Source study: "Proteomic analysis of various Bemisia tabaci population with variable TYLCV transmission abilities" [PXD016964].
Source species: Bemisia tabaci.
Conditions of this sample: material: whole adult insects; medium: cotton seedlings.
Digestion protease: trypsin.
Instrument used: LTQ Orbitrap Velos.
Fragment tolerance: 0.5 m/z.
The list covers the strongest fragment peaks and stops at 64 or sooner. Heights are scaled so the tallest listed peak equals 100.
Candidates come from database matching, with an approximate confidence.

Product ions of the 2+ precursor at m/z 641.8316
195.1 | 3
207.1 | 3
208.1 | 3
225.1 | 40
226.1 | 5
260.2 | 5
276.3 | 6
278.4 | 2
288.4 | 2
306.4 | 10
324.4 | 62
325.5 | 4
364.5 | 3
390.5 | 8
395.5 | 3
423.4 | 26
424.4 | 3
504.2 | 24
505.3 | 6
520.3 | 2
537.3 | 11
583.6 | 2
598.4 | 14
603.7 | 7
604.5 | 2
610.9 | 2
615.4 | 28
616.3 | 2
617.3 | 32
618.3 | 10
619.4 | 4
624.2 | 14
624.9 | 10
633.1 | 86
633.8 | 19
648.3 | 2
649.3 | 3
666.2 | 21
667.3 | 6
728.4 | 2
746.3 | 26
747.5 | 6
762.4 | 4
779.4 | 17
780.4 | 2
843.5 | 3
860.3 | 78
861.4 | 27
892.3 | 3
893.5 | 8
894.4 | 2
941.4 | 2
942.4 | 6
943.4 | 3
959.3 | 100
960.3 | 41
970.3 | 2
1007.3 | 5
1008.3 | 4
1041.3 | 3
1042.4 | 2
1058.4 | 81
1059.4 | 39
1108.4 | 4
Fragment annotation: [(276.3, "y2"), (504.2, "y4"), (617.3, "y5"), (746.3, "y6"), (860.3, "y7"), (959.3, "y8"), (1058.4, "y9"), (598.4, "y10²⁺"), (225.1, "b2"), (324.4, "b3"), (423.4, "b4"), (537.3, "b5"), (666.2, "b6"), (779.4, "b7"), (893.5, "b8"), (1007.3, "b9"), (1108.4, "b10"), (843.5, "y7-NH3"), (942.4, "y8-NH3"), (207.1, "b2-H2O"), (306.4, "b3-H2O"), (648.3, "b6-H2O"), (649.3, "b6-NH3"), (762.4, "b7-NH3"), (633.1, "p-H2O²⁺"), (633.8, "p-NH3²⁺"), (424.4, "b4+i"), (505.3, "y4+i"), (618.3, "y5+i"), (667.3, "b6+i"), (747.5, "y6+i"), (780.4, "b7+i"), (861.4, "y7+i"), (894.4, "b8+i"), (943.4, "y8-NH3+i"), (960.3, "y8+i"), (1059.4, "y9+i")]
Rank 1: SHVVNELNNTR (prob. 99%)
Mods: none | Monoisotopic mass: 1281.6426 Da | Precursor mass error: +4.7 ppm | Source protein: Myosin heavy chain, muscle (BEMITA_LOCUS1370, A0A9P0A0Z4) | Residues: 1224-1234 | Species: Bemisia tabaci